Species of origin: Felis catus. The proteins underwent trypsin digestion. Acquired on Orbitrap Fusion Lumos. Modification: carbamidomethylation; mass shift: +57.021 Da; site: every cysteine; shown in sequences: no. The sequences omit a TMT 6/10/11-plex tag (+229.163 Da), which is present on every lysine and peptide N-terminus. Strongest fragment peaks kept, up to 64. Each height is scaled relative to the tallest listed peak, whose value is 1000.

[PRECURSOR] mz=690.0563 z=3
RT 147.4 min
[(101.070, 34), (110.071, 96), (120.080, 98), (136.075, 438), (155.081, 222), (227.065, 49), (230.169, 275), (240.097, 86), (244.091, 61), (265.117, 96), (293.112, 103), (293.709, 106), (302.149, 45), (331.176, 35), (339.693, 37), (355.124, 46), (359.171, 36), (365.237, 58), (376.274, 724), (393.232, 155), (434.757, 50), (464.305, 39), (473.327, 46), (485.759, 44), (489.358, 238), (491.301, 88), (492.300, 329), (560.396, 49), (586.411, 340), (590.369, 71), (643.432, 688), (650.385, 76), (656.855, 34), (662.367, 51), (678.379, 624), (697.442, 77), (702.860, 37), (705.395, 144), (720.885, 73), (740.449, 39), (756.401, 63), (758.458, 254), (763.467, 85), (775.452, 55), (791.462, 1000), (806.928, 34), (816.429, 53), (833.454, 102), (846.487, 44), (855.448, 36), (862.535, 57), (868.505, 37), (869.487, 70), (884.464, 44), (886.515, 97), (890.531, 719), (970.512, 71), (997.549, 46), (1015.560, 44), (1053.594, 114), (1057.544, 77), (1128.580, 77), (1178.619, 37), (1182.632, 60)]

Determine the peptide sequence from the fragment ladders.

Since the precursor at m/z 690.0563 has charge 3+, its neutral mass is 2067.147 Da.

y ions: C-terminus first, starting mass water plus a proton (19.018):
y1 376.274: +357.256 = K(+229.16)
y2 489.358: +113.084 = L/I
y3 586.411: +97.053 = P
y4 643.432: +57.021 = G
y5 758.458: +115.026 = perhaps D
y6 886.515: +128.057 = Q
y7 1015.560: +129.045 = E
y8 1178.619: +163.059 = Y
Spacing between the final y ion and MH+: 889.54 = residues not identified by this step

Take a proton (1.007) as the start and read the b series from the N-terminus:
b1 393.232: +392.225 = Y with the terminal +229.16
b2 492.300: +99.068 = V
b3 678.379: +186.079 = W
b4 791.462: +113.083 = L/I
b5 890.531: +99.069 = V
b6 1053.594: +163.063 = Y
b7 1182.632: +129.038 = E

These singly charged ions give only part of the sequence: YVWLVYEQ<gap 115.026>GPLK. Mass does not tell L from I, so L stands for either.

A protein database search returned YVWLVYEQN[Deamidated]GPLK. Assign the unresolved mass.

115.026 Da is N[Deamidated], whose residues add up to 115.027.
Peptide mass: 2067.145 Da (calculated).

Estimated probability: 0.99
Assigned peaks: 376.274 y1, 489.358 y2, 586.411 y3, 293.709 y3 2+, 643.432 y4, 758.458 y5, 886.515 y6, 1015.560 y7, 1178.619 y8, 393.232 b1, 492.300 b2, 678.379 b3, 791.462 b4, 890.531 b5, 1053.594 b6, 1182.632 b7, 869.487 y6-NH3, 997.549 y7-H2O, 365.237 a1, 464.305 a2, 650.385 a3, 763.467 a4, 862.535 a5, 155.081 int. GP, 244.091 int. QN[Deamidated], 265.117 int. YE-CO, 293.112 int. YE, 101.070 Q immonium, 136.075 Y immonium, 230.169 tag ion